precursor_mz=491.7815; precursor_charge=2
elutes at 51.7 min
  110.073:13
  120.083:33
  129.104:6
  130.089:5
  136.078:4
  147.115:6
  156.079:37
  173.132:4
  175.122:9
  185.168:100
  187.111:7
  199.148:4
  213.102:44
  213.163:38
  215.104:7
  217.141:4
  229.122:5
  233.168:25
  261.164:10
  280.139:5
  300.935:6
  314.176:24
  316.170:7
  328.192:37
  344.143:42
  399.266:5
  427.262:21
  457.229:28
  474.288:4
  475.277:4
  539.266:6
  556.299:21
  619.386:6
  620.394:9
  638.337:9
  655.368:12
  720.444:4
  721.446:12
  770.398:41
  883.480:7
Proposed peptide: VLDVVIMGH (confident, 99%)
Modifications: none
Formula: C44H75N11O12S
Theoretical neutral mass: 981.5317 Da
Error: +17.0 ppm
Explained intensity: 73%
Cleavages seen: 8 of 8
Protein: ABC transporter ATP-binding protein (ykpA, A0A1D2KY73)
Location: 82-90
Protein's organism: Brochothrix thermosphacta
Cleavage: one end was not made by the enzyme
Marked peaks: imm H = 110.073, y1 = 156.079, a2 = 185.168, DV-CO internal = 187.111, VV internal = 199.148, y2 = 213.102, b2 = 213.163, DV internal = 215.104, LD internal = 229.122, DVV internal = 314.176, b3 = 328.192, y3 = 344.143, a4 = 399.266, b4 = 427.262, y4 = 457.229, y5 = 556.299, y6 = 655.368, y7 = 770.398, y8 = 883.480

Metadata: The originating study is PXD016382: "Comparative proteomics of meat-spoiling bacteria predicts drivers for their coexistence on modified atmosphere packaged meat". Sample conditions: material: bacterial cells; medium: meat simulation medium; time: exponential growth phase. enzyme=trypsin. The spectra come from Q Exactive HF-X, and fragmentation was by HCD.